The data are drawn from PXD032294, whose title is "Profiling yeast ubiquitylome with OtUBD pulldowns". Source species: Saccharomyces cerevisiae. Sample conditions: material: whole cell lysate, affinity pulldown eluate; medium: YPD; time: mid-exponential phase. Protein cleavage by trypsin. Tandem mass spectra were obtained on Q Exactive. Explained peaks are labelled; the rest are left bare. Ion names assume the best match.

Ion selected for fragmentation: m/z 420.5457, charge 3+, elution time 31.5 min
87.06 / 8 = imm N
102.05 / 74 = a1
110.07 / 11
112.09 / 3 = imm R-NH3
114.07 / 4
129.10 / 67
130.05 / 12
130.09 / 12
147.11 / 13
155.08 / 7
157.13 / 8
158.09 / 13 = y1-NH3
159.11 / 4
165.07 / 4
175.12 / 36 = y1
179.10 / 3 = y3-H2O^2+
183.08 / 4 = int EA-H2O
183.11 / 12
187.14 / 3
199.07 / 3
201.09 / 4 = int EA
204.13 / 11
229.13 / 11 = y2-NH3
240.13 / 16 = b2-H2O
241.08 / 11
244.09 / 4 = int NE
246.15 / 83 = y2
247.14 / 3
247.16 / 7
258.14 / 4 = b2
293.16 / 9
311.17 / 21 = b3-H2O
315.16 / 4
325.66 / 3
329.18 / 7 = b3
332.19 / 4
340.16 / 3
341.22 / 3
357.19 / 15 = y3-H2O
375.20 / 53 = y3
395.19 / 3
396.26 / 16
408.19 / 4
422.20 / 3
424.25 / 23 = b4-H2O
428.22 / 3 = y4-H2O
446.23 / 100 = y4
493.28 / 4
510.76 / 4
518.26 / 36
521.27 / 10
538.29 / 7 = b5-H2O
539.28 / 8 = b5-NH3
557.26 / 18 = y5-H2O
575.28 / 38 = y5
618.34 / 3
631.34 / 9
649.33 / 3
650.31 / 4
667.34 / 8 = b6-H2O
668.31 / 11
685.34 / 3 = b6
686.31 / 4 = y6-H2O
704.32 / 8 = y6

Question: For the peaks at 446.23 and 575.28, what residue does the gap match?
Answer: A gap of 129.05 fits glutamate (E), residue mass 129.04.

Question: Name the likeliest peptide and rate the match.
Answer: EKALNEEAEAR
Probability correct: 99%

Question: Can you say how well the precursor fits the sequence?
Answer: Since the calculated m/z is 420.5457, the error works out to -0.1 ppm.